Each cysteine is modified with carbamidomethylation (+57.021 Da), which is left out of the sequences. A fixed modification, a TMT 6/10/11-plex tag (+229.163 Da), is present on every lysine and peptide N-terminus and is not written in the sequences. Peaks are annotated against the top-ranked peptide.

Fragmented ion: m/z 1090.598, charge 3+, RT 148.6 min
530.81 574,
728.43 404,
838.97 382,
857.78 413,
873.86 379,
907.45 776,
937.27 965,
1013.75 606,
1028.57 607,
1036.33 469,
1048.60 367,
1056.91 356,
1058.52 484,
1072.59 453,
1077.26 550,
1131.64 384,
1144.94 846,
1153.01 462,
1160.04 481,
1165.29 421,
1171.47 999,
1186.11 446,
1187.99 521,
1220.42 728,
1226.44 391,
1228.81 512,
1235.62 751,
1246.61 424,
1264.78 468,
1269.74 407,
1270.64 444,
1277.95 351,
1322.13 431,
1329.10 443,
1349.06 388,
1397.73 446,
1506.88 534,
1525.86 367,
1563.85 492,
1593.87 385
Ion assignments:
| m/z | ion |
|---|---|
| 1131.64 | y9 |
| 1228.81 | y10 +P |
| 1506.88 | y12 +YD |
| 1563.85 | y13 +G |
| 838.97 | y14^2 +L |
| 937.27 | y16^2 +PV |
| 728.43 | b5 |
| 1397.73 | b12 |
| 1593.87 | b14 +PV |
Top candidate: GLLSQPGPSSLMPVLGYDPPQLYLTQLR 90%
Share of listed intensity explained: 22%; Bonds covered: 7 of 27; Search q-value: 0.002; Residues the ladder does not order: G1-Q5, P6-M12, P13-V14, Y17-D18, P20-R28

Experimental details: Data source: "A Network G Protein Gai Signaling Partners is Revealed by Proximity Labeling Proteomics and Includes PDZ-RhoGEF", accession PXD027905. The biological material was derived from Homo sapiens. Digested with trypsin. Peptides were fragmented with CID and the spectra were recorded on Orbitrap Fusion. Fragments were measured at unit resolution, so match them within 0.5 m/z.